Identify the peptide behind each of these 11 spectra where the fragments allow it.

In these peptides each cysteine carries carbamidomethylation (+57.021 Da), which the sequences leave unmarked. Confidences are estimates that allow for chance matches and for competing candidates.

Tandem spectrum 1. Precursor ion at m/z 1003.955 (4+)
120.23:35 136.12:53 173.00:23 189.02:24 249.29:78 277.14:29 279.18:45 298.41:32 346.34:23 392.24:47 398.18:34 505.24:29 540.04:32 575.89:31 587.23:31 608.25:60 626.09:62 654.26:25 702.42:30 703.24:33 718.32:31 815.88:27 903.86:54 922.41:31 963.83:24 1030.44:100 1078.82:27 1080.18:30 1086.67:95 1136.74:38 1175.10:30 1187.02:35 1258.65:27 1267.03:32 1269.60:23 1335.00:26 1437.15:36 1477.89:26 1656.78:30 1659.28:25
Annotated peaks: none
What it could be: not identified

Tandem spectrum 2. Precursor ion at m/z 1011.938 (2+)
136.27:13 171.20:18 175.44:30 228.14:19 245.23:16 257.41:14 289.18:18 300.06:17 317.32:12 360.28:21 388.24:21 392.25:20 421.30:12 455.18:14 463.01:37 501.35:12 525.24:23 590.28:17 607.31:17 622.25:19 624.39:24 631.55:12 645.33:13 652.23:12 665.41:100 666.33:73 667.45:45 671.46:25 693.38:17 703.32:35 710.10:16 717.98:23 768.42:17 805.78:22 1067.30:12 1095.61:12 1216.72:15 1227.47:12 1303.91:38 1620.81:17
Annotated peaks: none
What it could be: unknown

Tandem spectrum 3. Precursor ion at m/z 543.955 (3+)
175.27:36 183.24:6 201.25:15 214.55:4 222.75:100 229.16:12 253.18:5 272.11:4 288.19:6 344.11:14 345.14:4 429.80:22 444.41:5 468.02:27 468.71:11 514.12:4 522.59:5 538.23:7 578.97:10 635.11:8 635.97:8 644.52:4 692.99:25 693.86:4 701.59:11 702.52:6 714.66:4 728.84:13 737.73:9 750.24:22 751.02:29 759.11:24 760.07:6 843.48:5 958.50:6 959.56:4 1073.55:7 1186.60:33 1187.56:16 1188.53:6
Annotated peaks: none
What it could be: no peptide assigned

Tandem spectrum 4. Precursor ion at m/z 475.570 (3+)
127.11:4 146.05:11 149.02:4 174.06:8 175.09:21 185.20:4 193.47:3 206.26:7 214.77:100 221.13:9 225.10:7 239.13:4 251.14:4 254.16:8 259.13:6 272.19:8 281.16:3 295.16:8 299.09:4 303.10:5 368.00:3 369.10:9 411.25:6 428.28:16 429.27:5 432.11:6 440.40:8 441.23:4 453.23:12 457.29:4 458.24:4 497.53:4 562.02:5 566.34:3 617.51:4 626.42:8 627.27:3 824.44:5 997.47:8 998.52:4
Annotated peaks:
y3²⁺: 214.77
y1: 175.09
y3: 428.28
a1: 146.05
b1: 174.06
b8: 997.47
y4²⁺: 272.19
b3: 432.11
y3-NH3: 411.25
b2: 303.10
y9²⁺: 562.02
y3 M+1: 429.27
y8²⁺: 497.53
b8 M+1: 998.52
What it could be:
#1 (ac)-MEELHSLDPRR [99%]
Mods: acetylation on the N-terminus | Calculated monoisotopic mass: 1423.6878 Da | Species: Homo sapiens

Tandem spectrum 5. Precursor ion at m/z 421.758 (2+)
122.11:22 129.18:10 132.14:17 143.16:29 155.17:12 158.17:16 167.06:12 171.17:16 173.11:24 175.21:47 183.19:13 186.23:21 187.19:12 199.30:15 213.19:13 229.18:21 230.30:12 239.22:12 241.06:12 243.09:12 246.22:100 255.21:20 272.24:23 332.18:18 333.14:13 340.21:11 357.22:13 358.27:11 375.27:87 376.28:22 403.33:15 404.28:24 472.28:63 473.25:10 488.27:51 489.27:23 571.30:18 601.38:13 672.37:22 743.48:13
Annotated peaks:
y2: 246.22
y4: 472.28
y1: 175.21
a1: 143.16
y6: 672.37
y2-NH3: 229.18
y1-NH3: 158.17
b1: 171.17
y4 M+1: 473.25
What it could be:
#1 (ac)-QLSLLAR [70%]
#2 ELKSIPR [10%]

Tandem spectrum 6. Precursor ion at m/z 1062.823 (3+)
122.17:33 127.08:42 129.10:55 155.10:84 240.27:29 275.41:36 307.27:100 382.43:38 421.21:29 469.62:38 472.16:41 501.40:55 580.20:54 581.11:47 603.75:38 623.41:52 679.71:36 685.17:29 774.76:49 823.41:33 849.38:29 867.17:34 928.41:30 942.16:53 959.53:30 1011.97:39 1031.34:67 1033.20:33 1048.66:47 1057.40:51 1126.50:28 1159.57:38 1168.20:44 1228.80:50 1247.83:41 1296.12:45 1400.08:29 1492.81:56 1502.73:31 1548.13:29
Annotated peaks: none
What it could be: unassigned

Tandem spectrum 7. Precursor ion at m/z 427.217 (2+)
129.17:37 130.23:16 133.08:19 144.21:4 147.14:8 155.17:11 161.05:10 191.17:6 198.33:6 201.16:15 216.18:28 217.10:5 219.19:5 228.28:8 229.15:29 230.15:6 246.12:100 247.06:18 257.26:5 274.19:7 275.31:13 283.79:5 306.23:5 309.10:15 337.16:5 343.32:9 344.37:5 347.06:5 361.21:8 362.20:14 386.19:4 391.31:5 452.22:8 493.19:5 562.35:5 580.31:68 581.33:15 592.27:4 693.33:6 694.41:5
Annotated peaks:
a2: 246.12
y5: 580.31
y1-H2O: 129.17
a1: 133.08
y5 M+1: 581.33
y3: 362.20
y2: 275.31
b3: 361.21
y1: 147.14
b2: 274.19
y6: 693.33
y5-H2O: 562.35
y2-H2O: 257.26
What it could be:
#1 CISMSKK [99%]
Mods: only the fixed ones | Calculated monoisotopic mass: 852.4197 Da | Species: Homo sapiens

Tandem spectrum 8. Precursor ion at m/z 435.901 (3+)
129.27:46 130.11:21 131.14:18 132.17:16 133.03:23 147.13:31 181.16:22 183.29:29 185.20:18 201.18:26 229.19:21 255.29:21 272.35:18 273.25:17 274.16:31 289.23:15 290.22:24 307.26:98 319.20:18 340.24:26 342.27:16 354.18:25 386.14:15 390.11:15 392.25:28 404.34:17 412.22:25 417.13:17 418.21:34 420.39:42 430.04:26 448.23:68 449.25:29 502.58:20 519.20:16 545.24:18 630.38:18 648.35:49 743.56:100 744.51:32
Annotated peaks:
y2: 307.26
b4: 448.23
y5: 648.35
y3: 420.39
y1: 147.13
b5: 545.24
y5-H2O or a6: 630.38
a3: 319.20
y4: 519.20
What it could be:
#1 KMSTPIEVLCK [99%]
Mods: only the fixed ones | Calculated monoisotopic mass: 1304.6832 Da

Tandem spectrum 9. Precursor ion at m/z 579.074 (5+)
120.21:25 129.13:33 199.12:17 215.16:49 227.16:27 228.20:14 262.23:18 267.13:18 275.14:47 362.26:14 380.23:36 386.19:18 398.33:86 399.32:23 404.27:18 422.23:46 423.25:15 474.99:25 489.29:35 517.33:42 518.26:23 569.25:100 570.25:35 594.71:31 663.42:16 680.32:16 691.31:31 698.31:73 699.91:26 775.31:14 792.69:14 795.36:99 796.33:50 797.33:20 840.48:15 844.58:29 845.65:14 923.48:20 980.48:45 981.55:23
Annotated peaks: none
What it could be: no reliable match

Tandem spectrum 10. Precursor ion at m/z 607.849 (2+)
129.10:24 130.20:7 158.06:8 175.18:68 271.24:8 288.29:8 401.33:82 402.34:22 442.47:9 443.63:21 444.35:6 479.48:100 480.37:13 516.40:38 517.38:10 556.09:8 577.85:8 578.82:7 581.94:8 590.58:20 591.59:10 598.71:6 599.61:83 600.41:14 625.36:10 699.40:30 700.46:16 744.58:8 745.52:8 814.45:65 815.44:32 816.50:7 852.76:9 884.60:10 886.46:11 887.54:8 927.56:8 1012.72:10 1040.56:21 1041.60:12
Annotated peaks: none
What it could be: unassigned

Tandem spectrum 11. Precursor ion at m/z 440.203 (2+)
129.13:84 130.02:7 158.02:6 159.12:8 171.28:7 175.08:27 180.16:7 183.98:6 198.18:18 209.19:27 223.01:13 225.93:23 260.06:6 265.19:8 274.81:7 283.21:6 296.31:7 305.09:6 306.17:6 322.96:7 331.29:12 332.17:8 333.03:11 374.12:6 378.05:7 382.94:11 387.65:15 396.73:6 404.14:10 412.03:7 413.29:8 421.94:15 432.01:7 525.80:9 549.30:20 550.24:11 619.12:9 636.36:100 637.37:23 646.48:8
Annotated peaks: none
What it could be: unidentified

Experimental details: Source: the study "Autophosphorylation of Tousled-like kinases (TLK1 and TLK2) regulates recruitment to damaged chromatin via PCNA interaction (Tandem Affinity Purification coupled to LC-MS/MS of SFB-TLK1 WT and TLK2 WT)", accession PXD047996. The sample is from Homo sapiens. The study asks how Tousled-like kinases TLK1 and TLK2 are recruited to damaged chromatin. This dataset holds tandem affinity purification mass spectrometry of tagged wild-type TLK1 and TLK2 expressed in HEK293T cells to identify their interaction partners. SFB-tagged bait transfected into HEK293T; streptavidin then S-protein tandem affinity purification; short in-gel trypsin digestion; C18 nanoLC (Xselect CSH, 100 min) on Orbitrap Fusion, top-10 DDA with HCD, ion-trap MS2. Acquisition instrument: Orbitrap Fusion. Fragment m/z values are accurate only to about 0.5.